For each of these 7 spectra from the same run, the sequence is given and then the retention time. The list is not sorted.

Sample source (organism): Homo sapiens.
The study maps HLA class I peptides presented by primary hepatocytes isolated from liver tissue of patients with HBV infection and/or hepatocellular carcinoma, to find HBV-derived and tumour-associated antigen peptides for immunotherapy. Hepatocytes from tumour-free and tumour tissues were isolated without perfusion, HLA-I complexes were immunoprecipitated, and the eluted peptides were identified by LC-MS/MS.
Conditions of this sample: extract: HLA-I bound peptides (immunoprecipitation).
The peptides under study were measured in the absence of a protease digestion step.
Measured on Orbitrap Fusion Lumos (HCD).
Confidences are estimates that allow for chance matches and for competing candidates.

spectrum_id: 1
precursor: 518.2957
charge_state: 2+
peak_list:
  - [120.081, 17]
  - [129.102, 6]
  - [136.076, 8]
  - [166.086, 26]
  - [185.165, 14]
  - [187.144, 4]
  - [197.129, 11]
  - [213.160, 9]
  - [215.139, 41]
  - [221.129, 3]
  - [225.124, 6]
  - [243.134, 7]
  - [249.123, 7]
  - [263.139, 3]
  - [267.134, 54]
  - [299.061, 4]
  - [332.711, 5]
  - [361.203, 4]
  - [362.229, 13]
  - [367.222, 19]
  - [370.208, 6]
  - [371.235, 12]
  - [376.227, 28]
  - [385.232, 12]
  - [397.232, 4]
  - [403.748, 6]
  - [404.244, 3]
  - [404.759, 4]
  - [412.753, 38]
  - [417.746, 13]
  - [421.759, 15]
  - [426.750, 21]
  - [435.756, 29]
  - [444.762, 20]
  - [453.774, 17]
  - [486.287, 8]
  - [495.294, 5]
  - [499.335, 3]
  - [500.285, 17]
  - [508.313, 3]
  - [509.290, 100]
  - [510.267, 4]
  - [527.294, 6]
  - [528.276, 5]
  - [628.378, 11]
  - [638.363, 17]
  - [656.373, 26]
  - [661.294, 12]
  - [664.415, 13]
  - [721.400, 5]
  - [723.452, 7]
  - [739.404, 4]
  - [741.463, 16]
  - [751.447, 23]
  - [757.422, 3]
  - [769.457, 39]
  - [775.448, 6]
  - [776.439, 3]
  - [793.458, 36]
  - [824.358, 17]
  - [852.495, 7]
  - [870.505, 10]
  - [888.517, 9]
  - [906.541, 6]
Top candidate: ELERKLTF [very strong, 99%]
Fragment matches:
* 166.086 = y1+ +F
* 267.134 = y2+ +T
* 508.313 = y4+ +KL
* 664.415 = y5+ +R
* 332.711 = y5++
* 793.458 = y6+ +E
* 397.232 = y6++
* 906.541 = y7+ +L
* 453.774 = y7++
* 243.134 = b2+ +EL
* 528.276 = b4+ +ER
* 656.373 = b5+ +K
* 769.457 = b6+ +L
* 385.232 = b6++
* 870.505 = b7+ +T
* 435.756 = b7++
* 249.123 = y2-H2O+
* 775.448 = y6-H2O+
* 225.124 = b2-H2O+
* 510.267 = b4-H2O+
* 638.363 = b5-H2O+
* 751.447 = b6-H2O+
* 376.227 = b6-H2O++
* 852.495 = b7-H2O+
* 426.750 = b7-H2O++
* 215.139 = a2+
* 500.285 = a4+
* 628.378 = a5+
* 741.463 = a6+
* 509.290 = p-H2O++
* 499.335 = int RKLT
* 120.081 = immonium F
Eluted at 50.7 min

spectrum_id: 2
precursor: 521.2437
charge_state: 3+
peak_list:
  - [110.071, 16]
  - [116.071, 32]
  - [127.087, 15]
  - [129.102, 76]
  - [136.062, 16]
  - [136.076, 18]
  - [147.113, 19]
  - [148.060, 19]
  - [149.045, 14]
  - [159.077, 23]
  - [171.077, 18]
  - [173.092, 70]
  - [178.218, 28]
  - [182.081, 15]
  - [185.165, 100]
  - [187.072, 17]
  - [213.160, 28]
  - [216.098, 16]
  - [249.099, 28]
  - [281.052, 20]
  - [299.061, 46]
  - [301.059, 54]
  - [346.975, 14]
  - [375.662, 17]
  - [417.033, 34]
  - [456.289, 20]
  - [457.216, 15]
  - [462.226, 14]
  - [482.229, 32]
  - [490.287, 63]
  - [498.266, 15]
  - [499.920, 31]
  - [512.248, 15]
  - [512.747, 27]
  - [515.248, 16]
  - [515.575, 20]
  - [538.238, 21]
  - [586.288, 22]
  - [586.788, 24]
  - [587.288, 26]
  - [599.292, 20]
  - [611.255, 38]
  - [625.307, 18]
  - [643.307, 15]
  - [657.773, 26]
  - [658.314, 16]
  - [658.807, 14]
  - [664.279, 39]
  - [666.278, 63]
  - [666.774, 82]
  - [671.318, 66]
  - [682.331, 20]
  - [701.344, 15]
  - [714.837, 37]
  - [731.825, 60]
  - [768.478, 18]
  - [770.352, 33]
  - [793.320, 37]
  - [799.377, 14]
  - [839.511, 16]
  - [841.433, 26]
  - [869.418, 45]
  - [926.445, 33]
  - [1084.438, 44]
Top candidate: VLQHYQESDKGEE [very strong, 99%]
Fragment matches:
* 148.060 = y1+ +E
* 664.279 = y6+
* 793.320 = y7+ +E
* 1084.438 = y9+ +YQ
* 611.255 = y10++ +H
* 731.825 = y12++ +LQ
* 213.160 = b2+ +VL
* 643.307 = b11++
* 666.278 = y11-H2O++
* 666.774 = y11-NH3++
* 185.165 = a2+
* 110.071 = immonium H
* 136.076 = immonium Y
Eluted at 26.1 min

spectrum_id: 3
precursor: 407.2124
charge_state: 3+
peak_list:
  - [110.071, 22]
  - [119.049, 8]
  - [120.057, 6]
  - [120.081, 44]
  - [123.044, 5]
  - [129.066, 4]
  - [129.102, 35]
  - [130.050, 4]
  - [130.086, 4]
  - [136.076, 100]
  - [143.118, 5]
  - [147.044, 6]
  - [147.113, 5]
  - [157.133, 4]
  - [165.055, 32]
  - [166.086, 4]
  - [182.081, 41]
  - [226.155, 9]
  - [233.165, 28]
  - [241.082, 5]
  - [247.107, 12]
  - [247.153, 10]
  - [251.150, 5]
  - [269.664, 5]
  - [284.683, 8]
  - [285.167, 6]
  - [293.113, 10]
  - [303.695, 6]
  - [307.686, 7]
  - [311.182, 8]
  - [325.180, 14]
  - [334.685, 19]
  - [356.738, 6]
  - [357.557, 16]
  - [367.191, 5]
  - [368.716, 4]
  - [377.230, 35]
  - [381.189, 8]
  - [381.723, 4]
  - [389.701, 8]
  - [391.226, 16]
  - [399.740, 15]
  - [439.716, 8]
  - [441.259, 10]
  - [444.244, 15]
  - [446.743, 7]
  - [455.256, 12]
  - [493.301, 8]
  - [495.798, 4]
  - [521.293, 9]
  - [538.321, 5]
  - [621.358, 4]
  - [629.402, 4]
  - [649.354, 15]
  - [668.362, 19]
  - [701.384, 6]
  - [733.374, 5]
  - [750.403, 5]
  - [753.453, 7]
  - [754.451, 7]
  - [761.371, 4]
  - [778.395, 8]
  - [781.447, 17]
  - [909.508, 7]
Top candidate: FLHRNIQEY [very strong, 99%]
Fragment matches:
* 182.081 = y1+ +Y
* 668.362 = b5+
* 334.685 = b5++
* 781.447 = b6+ +I
* 391.226 = b6++
* 909.508 = b7+ +Q
* 455.256 = b7++
* 293.113 = y2-H2O+
* 446.743 = b7-NH3++
* 233.165 = a2+
* 753.453 = a6+
* 251.150 = int LH
* 521.293 = int LHRN
* 110.071 = immonium H
* 120.081 = immonium F
* 136.076 = immonium Y
Eluted at 39.2 min

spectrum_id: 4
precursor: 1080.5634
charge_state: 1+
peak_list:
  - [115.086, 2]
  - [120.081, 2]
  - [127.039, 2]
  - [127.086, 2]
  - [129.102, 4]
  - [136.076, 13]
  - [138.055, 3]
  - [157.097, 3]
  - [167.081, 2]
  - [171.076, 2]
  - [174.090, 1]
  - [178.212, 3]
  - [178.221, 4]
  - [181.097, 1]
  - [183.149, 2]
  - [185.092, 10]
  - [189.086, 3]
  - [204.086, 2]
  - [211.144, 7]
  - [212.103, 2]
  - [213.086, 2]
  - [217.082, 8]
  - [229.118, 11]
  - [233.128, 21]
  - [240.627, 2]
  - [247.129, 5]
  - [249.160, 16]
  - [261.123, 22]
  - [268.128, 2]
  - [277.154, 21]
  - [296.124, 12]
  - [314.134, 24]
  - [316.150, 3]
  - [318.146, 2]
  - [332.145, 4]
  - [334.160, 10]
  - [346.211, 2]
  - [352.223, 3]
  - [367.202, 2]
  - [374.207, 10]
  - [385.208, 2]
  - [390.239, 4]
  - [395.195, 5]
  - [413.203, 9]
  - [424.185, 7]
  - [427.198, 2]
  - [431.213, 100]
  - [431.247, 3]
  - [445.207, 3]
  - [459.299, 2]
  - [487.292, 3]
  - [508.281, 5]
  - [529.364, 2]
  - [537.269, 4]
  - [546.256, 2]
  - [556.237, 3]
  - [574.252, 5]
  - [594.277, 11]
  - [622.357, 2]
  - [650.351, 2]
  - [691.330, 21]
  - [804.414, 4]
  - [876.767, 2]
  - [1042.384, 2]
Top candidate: YLLPYPSEV [very strong, 99%]
Fragment matches:
* 247.129 = y2+ +EV
* 334.160 = y3+ +S
* 431.213 = y4+ +P
* 594.277 = y5+ +Y
* 691.330 = y6+ +P
* 804.414 = y7+ +L
* 277.154 = b2+ +YL
* 390.239 = b3+ +L
* 487.292 = b4+ +P
* 650.351 = b5+ +Y
* 229.118 = y2-H2O+
* 316.150 = y3-H2O+
* 413.203 = y4-H2O+
* 249.160 = a2+
* 459.299 = a4+
* 622.357 = a5+
* 157.097 = int PS-CO
* 167.081 = int PS-H2O
* 183.149 = int LP-CO
* 185.092 = int PS
* 189.086 = int SE-CO
* 211.144 = int LP
* 217.082 = int SE
* 233.128 = int PY-CO
* 261.123 = int PY
* 296.124 = int PSE-H2O
* 314.134 = int PSE
* 374.207 = int LPY
* 445.207 = int PYPS
* 574.252 = int PYPSE
* 136.076 = immonium Y
Eluted at 82.1 min

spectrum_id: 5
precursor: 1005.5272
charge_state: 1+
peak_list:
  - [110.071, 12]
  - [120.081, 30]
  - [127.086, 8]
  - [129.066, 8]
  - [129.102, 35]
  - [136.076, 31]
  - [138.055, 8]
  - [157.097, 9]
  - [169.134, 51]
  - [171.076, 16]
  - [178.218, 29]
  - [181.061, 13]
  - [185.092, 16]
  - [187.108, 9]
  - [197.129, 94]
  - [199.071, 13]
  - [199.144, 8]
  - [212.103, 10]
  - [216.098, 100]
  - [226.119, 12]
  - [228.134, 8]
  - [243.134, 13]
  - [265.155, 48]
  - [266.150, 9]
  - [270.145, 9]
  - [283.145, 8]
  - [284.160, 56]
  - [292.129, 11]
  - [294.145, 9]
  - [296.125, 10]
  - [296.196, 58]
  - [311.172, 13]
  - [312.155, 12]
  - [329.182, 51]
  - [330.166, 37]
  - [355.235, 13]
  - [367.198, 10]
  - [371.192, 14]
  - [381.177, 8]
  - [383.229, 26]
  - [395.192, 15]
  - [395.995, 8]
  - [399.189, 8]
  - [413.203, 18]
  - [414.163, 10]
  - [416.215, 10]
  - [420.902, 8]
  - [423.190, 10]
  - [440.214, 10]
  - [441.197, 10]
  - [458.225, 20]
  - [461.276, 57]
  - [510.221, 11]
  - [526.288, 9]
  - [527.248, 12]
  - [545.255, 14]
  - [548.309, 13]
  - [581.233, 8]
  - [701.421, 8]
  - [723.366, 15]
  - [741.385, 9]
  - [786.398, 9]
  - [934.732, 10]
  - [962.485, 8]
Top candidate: SQLESPVVF [very strong, 99%]
Fragment matches:
* 265.155 = y2+ +VF
* 461.276 = y4+ +PV
* 548.309 = y5+ +S
* 216.098 = b2+ +SQ
* 329.182 = b3+ +L
* 458.225 = b4+ +E
* 545.255 = b5+ +S
* 440.214 = b4-H2O+
* 441.197 = b4-NH3+
* 527.248 = b5-H2O+
* 723.366 = b7-H2O+
* 266.150 = int SPV-H2O
* 284.160 = int SPV
* 296.196 = int PVV
* 312.155 = int LES-H2O
* 330.166 = int LES
* 371.192 = int QLE
* 383.229 = int SPVV
* 413.203 = int ESPV
* 120.081 = immonium F
Eluted at 76.0 min

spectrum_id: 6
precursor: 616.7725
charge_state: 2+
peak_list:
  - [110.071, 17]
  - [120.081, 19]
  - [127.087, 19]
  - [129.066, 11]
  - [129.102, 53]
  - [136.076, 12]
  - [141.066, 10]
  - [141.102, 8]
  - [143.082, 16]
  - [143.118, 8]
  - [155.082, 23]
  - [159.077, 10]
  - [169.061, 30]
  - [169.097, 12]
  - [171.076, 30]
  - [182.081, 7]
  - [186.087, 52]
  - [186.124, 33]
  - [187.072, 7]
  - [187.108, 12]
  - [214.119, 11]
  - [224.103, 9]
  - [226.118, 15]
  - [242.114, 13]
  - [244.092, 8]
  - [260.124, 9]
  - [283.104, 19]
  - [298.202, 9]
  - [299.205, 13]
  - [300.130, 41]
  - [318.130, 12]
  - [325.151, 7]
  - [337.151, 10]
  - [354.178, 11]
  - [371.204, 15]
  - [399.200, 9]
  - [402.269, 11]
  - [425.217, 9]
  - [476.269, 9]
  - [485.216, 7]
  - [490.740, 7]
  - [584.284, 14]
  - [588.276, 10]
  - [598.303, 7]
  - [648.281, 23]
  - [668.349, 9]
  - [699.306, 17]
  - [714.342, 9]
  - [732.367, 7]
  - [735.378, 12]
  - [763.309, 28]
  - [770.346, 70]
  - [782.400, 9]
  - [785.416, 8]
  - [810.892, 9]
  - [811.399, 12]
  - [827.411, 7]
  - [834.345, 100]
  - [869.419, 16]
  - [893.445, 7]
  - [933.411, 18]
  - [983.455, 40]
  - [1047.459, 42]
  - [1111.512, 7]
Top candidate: GQNVADYM[+15.9949]RY [very strong, 99%]
Fragment matches:
* 182.081 = y1+ +Y
* 485.216 = y3+ +M[+15.9949]R
* 648.281 = y4+ +Y
* 763.309 = y5+ +D
* 834.345 = y6+ +A
* 933.411 = y7+ +V
* 1047.459 = y8+ +N
* 186.087 = b2+ +GQ
* 300.130 = b3+ +N
* 399.200 = b4+ +V
* 584.284 = y4-CH4SO+
* 699.306 = y5-CH4SO+
* 770.346 = y6-CH4SO+
* 869.419 = y7-CH4SO+
* 983.455 = y8-CH4SO+
* 1111.512 = y9-CH4SO+
* 169.061 = b2-NH3+
* 283.104 = b3-NH3+
* 371.204 = a4+
* 136.076 = immonium Y
Eluted at 41.5 min

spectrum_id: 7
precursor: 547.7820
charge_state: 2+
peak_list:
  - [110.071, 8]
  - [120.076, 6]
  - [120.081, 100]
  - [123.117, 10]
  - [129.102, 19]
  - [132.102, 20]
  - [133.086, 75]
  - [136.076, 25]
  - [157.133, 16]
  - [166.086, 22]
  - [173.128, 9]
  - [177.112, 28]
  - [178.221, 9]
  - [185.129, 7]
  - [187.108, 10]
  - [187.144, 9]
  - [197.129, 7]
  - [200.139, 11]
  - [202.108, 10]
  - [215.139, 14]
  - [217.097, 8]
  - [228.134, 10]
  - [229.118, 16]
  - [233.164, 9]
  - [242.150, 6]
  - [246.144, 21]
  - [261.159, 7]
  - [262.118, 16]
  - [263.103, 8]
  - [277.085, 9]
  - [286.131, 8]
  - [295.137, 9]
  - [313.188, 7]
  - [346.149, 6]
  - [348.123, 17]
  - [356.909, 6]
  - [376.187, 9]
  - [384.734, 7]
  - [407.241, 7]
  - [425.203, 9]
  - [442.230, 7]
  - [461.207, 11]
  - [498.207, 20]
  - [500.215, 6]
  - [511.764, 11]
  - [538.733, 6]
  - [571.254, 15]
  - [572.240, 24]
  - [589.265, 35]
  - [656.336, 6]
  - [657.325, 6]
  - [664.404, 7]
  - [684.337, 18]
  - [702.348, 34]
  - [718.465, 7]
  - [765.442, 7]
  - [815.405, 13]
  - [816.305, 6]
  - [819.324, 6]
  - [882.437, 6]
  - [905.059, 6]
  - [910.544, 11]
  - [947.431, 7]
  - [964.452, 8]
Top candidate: QLAEM[+15.9949]IFNL [very strong, 99%]
Fragment matches:
* 132.102 = y1+ +L
* 246.144 = y2+ +N
* 242.150 = b2+ +QL
* 313.188 = b3+ +A
* 442.230 = b4+ +E
* 589.265 = b5+ +M[+15.9949]
* 702.348 = b6+ +I
* 228.134 = y2-H2O+
* 229.118 = y2-NH3+
* 376.187 = y3-NH3+
* 425.203 = b4-NH3+
* 571.254 = b5-H2O+
* 572.240 = b5-NH3+
* 684.337 = b6-H2O+
* 348.123 = int AEM[+15.9949]
* 461.207 = int LAEM[+15.9949]
* 120.081 = immonium F
Eluted at 87.5 min